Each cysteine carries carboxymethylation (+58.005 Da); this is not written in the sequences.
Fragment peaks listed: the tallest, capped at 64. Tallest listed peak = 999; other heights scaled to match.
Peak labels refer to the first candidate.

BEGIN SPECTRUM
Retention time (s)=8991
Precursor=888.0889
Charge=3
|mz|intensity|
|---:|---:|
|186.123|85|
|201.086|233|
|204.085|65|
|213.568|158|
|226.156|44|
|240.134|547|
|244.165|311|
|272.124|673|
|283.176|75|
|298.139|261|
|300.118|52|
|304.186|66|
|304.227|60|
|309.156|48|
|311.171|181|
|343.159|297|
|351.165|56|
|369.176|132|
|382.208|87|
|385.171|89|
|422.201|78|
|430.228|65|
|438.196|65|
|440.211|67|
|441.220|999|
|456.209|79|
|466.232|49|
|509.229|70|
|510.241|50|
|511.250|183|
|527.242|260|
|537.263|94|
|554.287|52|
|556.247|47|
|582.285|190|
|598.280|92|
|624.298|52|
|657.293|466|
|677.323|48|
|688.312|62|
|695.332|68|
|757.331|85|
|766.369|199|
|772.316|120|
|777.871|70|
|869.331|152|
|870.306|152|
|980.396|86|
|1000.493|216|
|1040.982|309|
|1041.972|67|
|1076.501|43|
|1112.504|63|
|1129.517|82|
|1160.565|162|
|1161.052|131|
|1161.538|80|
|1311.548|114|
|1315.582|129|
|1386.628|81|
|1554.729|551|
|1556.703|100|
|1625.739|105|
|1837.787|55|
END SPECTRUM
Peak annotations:
m/z 244.165: y2 +PK
m/z 430.228: y4 +GE
m/z 688.312: y6 +EE
m/z 1000.493: y9 +PSK
m/z 1129.517: y10 +E
m/z 1315.582: y12 +GE
m/z 1386.628: y13 +A
m/z 1554.729: y15 +PA
m/z 777.871: y15++
m/z 1625.739: y16 +A
m/z 1040.982: y21++
m/z 1076.501: y22++ +A
m/z 272.124: b3 +AAE
m/z 343.159: b4 +A
m/z 440.211: b5 +P
m/z 511.250: b6 +A
m/z 582.285: b7 +A
m/z 226.156: y2-H2O
m/z 1112.504: y10-NH3
m/z 422.201: b5-H2O
m/z 240.134: int(APA)
m/z 298.139: int(EAP)
m/z 311.171: int(APAA)
m/z 369.176: int(AEAP)
m/z 385.171: int(PAES)
m/z 456.209: int(PAESA)
m/z 527.242: int(PAESAA)
m/z 537.263: int(PAAPAE)
First choice: AAEAPAAPAESAAPAAGEEPSKEEGEPK (very strong, 99%)
Elemental formula: C112H176N30O45; Calculated mass: 2661.2406 Da; Error: +1.6 ppm; Backbone bonds with an ion: 14 of 27; From protein: Brain acid soluble protein 1 (BASP1, U3DDQ2); Protein positions: 124-151; Precursor neutral mass: 2661.245 Da; Residues whose order the peaks leave open: A1-E3, P8-A12, P14-A15, G17-E18, P20-K22, G25-E26, P27-K28

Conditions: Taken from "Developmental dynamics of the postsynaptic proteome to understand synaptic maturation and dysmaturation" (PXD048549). The study's record names Callithrix jacchus and Mus musculus. Sample details: health: normal; time: adult; extract: postsynaptic density fraction. Peptides were generated by digestion with trypsin. Spectra were recorded on Q Exactive HF-X using HCD fragmentation.